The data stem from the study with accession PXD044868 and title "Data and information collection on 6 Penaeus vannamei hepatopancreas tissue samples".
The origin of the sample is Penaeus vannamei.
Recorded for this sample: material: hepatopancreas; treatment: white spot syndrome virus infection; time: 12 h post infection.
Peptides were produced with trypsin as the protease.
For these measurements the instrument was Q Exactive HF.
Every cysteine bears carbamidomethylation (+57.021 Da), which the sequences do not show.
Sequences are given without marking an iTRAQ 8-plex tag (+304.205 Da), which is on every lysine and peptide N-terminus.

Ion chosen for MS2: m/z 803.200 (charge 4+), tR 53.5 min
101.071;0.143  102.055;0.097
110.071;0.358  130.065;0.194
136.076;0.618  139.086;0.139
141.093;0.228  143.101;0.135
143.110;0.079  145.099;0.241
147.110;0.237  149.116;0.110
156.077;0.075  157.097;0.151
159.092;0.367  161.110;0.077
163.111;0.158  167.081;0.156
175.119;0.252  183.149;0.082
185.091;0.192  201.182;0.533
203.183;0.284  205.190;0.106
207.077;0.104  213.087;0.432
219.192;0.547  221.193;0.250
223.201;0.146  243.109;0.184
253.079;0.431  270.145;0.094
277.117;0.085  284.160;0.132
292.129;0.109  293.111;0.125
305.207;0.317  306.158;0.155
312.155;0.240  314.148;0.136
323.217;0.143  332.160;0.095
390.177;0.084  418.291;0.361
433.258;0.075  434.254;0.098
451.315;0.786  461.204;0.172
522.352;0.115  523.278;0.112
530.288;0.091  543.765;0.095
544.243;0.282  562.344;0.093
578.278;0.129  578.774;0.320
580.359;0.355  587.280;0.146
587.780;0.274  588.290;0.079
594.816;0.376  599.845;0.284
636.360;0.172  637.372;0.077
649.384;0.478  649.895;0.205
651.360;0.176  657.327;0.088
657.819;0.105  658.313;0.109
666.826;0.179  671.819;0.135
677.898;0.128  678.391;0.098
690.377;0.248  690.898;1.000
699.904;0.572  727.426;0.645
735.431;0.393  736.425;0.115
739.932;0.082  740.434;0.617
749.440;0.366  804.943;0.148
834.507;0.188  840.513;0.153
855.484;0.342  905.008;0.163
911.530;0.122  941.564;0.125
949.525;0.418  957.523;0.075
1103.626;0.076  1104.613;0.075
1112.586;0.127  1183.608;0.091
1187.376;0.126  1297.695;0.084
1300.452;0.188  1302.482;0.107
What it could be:
#1 KSSESAVTVPDVPSFETLFEK	99%
Mods: only the fixed ones; Chemical formula: C124[13C]21H233N32[15N]3O45; Calculated monoisotopic mass: 3208.7635 Da; Cleavages seen: 11 of 20; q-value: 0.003
Identified fragments:
102.055: E immonium
284.160: internal VPS
312.155: internal VPD
314.148: internal PSF-H2O
332.160: internal PSF
451.315: y1
461.204: internal PSFE
562.344: y2-H2O
580.359: y2
599.845: b6++
649.384: b7++
690.898: b8-H2O++
699.904: b8++
727.426: y3
740.434: b9-H2O++
749.440: b9++
840.513: y4
855.484: b11++
905.008: b12++
941.564: y5